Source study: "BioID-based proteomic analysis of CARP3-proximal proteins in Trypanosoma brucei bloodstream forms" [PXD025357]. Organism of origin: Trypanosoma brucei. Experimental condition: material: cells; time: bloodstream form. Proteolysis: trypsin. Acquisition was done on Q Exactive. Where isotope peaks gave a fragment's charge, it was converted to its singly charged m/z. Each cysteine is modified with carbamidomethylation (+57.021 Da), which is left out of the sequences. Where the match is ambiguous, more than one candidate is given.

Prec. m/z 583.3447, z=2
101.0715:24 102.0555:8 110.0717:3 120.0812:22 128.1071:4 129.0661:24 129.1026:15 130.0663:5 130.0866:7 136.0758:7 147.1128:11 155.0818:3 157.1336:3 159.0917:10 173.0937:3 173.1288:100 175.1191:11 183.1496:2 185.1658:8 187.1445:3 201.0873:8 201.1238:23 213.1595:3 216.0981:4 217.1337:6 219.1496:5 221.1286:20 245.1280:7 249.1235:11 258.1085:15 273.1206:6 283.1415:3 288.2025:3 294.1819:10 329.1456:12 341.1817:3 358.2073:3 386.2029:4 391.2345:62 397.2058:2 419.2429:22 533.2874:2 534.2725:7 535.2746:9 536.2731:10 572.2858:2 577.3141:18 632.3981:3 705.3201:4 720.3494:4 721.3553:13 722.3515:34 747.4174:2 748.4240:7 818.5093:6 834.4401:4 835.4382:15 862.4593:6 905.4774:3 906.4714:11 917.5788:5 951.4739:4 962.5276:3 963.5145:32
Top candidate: TFVSVLTLASK
Estimated confidence: 0.90
Modifications: none
Chemical formula: C54H92N12O16
Theoretical neutral mass: 1164.6754 Da
Intensity explained: 14%
Backbone bonds with an ion: 4 of 10
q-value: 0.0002
Source protein: Double-strand-break repair protein rad21 homolog, putative (Tb07.21H15.570, Q57XR0)
Position in protein: 547-557
Protein's organism: Trypanosoma brucei
Precursor neutral mass: 1164.675 Da
Peak annotations: 147.1128 y1 +K; 632.3981 y6; 249.1235 b2 +TF; 748.4240 b7; 129.1026 y1-H2O; 130.0866 y1-NH3; 221.1286 a2; 120.0812 imm F